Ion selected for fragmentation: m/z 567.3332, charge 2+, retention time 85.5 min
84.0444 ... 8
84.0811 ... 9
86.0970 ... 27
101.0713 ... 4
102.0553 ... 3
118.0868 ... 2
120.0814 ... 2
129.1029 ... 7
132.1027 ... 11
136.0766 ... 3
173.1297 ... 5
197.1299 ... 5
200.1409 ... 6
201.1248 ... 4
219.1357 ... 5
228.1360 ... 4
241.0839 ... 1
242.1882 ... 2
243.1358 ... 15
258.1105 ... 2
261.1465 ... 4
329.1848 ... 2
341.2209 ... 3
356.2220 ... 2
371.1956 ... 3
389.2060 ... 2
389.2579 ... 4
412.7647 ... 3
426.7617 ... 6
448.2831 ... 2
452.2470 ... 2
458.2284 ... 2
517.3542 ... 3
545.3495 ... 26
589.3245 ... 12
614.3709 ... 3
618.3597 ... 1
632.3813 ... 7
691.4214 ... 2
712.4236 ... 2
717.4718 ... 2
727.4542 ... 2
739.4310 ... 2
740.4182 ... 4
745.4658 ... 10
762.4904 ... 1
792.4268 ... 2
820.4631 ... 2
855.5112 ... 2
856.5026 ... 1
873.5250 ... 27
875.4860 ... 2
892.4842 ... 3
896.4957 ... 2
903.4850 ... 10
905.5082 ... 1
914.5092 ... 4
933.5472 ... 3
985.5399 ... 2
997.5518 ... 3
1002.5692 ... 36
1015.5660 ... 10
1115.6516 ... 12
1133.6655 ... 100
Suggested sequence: KLFGVSLQEL
Chance of being right: 99%
PTMs: none
Calculated mass: 1132.6492 Da
Precursor mass error: +2.3 ppm
Explained intensity: 75%
Cleavages seen: 7 of 9
Protein: Protein FAM13A (FAM13A, O94988)
Residues: 39-48
Organism: Homo sapiens
Precursor neutral mass: 1132.652 Da
Residues the ladder does not order: K1-L2, G4-V5
Annotation:
  84.0444 imm(E-H2O)
  84.0811 imm(K-NH3)
  86.0970 imm(L/I)
  101.0713 imm(Q)
  102.0553 imm(E)
  120.0814 imm(F)
  132.1027 y1
  173.1297 SL-CO internal
  201.1248 SL internal
  242.1882 b2
  243.1358 y2-H2O
  258.1105 QE internal
  261.1465 y2
  329.1848 SLQ internal
  371.1956 y3-H2O
  389.2060 y3
  389.2579 b3
  458.2284 SLQE internal
  517.3542 a5
  545.3495 b5
  589.3245 y5
  614.3709 b6-H2O
  632.3813 b6
  717.4718 a7
  727.4542 b7-H2O
  745.4658 b7
  855.5112 b8-H2O
  856.5026 b8-NH3
  873.5250 b8
  892.4842 y8
  985.5399 b9-NH3
  1002.5692 b9
  1133.6655 prec

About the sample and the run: The sample material stems from Homo sapiens. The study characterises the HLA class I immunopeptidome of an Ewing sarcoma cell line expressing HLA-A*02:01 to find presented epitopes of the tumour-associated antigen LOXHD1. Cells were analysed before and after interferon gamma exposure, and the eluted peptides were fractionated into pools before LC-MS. The sample: run type: fraction series; strain: SK-N-MC expressing HLA-A*02:01; material: cells; health: Ewing sarcoma; treatment: untreated; extract: HLA class I peptides (bb7.2 immunoprecipitation); fraction: 4. The workflow contained no protease digestion step. Instrument for these spectra: Orbitrap Fusion.